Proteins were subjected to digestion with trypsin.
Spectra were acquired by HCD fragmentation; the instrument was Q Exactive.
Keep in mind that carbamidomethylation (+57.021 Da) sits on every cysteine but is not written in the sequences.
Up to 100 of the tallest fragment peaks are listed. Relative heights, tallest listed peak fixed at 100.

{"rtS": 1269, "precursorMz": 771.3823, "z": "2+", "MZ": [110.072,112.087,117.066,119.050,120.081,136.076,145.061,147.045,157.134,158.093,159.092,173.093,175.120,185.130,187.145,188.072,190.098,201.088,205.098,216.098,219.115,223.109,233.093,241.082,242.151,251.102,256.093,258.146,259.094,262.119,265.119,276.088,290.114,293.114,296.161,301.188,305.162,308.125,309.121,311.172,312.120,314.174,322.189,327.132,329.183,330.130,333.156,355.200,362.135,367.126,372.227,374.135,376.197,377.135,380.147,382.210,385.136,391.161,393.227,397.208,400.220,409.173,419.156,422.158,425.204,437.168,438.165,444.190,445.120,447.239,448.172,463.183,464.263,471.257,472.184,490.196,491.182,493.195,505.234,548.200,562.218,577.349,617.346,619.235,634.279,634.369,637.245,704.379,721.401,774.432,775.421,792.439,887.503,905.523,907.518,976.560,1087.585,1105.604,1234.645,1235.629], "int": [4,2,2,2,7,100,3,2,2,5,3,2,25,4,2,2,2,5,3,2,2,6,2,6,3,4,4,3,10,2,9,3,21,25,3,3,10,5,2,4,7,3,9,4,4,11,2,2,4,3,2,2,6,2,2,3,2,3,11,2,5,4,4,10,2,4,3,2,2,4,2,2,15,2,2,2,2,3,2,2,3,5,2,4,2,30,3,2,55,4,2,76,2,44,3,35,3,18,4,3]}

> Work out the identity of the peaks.
175.120 → y1 +R
322.189 → y2 +F
393.227 → y3 +A
464.263 → y4 +A
577.349 → y5 +I
634.369 → y6 +G
721.401 → y7 +S
792.439 → y8 +A
905.523 → y9 +L
976.560 → y10 +A
1105.604 → y11 +E
1234.645 → y12 +E
145.061 → b2 +GS
308.125 → b3 +Y
437.168 → b4 +E
637.245 → b6 +EA
158.093 → y1-NH3
305.162 → y2-NH3
376.197 → y3-NH3
447.239 → y4-NH3
617.346 → y6-NH3
704.379 → y7-NH3
774.432 → y8-H2O
1087.585 → y11-H2O
290.114 → b3-H2O
419.156 → b4-H2O
548.200 → b5-H2O
619.235 → b6-H2O
117.066 → a2
409.173 → a4
157.134 → int. AL-CO
173.093 → int. EA-CO
185.130 → int. AL
201.088 → int. EA
216.098 → int. ASG
219.115 → int. AF
223.109 → int. SY-CO
233.093 → int. SY-H2O
241.082 → int. EE-H2O
242.151 → int. GIA
251.102 → int. SY
258.146 → int. SGI
259.094 → int. EE
265.119 → int. YE-CO
293.114 → int. YE
296.161 → int. EAL-H2O
312.120 → int. EEA-H2O
314.174 → int. EAL
329.183 → int. LASG
330.130 → int. EEA
362.135 → int. SYE-H2O
380.147 → int. SYE
422.158 → int. YEE
493.195 → int. YEEA
112.087 → R-NH3 immonium
120.081 → F immonium
136.076 → Y immonium

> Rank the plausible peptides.
* GSYEEALASGIAAFR: 0.99

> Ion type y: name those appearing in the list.
y1, y2, y3, y4, y5, y6, y7, y8, y9, y10, y11 and y12.

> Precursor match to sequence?
The calculated m/z is 771.3834, so the error is -1.4 ppm.

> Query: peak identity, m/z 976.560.
The peak at m/z 976.560 is y10: the last 10 residues (ALASGIAAFR), charge 1+.